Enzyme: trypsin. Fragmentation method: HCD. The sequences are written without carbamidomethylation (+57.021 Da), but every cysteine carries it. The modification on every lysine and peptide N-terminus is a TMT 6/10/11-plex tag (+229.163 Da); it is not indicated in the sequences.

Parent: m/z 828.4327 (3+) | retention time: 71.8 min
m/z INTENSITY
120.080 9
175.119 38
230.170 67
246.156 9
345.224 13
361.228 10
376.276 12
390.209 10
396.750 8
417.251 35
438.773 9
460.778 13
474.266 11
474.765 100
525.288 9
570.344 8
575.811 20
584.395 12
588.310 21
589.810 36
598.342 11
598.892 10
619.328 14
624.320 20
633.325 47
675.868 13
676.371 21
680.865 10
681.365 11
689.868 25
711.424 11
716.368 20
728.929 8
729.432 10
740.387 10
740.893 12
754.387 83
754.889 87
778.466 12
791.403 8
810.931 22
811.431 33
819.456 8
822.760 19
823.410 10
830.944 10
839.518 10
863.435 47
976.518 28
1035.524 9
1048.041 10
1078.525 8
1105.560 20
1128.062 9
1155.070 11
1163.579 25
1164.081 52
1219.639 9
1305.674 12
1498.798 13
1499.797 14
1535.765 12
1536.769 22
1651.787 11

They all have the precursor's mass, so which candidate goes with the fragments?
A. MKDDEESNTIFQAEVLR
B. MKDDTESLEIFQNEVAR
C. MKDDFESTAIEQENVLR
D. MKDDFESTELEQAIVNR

B, that is, MKDDTESLEIFQNEVAR. Compare the matched b and y ions: 5 for A, 19 for B, 6 for C and 5 for D.

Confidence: firm, 99%
What each peak is: imm. F = 120.08, y1 = 175.12, intact tag = 230.17, y2 = 246.16, y3 = 345.22, b3++ = 417.25, y4 = 474.27, b4++ = 474.77, b5++ = 525.29, y5 = 588.31, b6++ = 589.81, b7-H2O++ = 624.32, b7++ = 633.33, b8-H2O++ = 680.87, b8-H2O++ iso1 = 681.37, b8++ = 689.87, y6 = 716.37, b9++ = 754.39, b9++ iso1 = 754.89, b10++ = 810.93, b10++ iso1 = 811.43, precursor-NH3+++ = 822.76, y7 = 863.44, y8 = 976.52, y9 = 1105.56, y11 = 1305.67, y13 = 1535.77, y13 iso1 = 1536.77